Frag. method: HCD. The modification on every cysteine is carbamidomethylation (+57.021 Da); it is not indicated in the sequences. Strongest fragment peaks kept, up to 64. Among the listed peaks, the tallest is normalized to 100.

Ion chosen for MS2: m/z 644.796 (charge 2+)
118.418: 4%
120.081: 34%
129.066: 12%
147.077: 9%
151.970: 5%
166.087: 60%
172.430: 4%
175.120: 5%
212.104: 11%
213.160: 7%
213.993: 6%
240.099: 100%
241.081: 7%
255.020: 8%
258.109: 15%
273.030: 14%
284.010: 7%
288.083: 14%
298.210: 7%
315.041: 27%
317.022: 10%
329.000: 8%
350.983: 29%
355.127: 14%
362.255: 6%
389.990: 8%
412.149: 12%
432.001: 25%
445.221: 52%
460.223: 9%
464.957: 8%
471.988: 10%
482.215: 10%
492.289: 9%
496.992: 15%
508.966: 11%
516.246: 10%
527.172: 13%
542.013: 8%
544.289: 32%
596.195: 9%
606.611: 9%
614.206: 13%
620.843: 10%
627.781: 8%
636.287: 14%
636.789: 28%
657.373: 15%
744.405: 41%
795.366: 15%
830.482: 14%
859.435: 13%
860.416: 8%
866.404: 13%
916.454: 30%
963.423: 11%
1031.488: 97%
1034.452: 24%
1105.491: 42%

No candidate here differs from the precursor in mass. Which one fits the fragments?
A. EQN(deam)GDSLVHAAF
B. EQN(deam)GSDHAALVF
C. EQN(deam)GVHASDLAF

EQN(deam)GDSLVHAAF, listed as A. Tally of matched b and y ions: 10 for A, 7 for B and 6 for C.

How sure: very high, 99%
Peaks accounted for: {"166.09": "y1", "445.22": "y4", "544.29": "y5", "657.37": "y6", "744.41": "y7", "859.44": "y8", "916.45": "y9", "1031.49": "y10", "516.25": "y10 2+", "258.11": "b2", "240.10": "b2-H2O", "241.08": "b2-NH3", "355.13": "b3-H2O", "412.15": "b4-H2O", "527.17": "b5-H2O", "614.21": "b6-H2O", "963.42": "b9-H2O", "482.22": "b9-H2O 2+", "1034.45": "b10-H2O", "1105.49": "b11-H2O", "636.29": "parent-NH3 2+", "213.16": "int(LV)", "288.08": "int(N(deam)GD)", "120.08": "Imm-F"}